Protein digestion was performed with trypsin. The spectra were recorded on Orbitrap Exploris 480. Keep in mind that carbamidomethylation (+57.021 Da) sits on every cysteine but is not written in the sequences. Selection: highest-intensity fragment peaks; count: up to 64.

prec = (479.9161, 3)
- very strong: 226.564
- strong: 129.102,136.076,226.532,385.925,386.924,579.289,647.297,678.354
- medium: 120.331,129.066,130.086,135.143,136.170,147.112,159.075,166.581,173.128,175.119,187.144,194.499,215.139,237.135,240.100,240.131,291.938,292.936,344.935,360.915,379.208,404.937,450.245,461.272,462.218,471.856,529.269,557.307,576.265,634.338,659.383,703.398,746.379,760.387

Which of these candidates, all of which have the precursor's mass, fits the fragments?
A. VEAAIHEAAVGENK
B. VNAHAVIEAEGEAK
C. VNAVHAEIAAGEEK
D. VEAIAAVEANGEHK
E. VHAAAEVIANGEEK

The answer is E, VHAAAEVIANGEEK.

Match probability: 0.99
Peaks accounted for: y1-H2O (129.10) | y1-NH3 (130.09) | y1 (147.11) | b2 (237.14) | b4 (379.21) | b5 (450.25) | y4 (462.22) | y5 (576.27) | b6 (579.29) | y6 (647.30) | b7 (678.35) | y7 (760.39)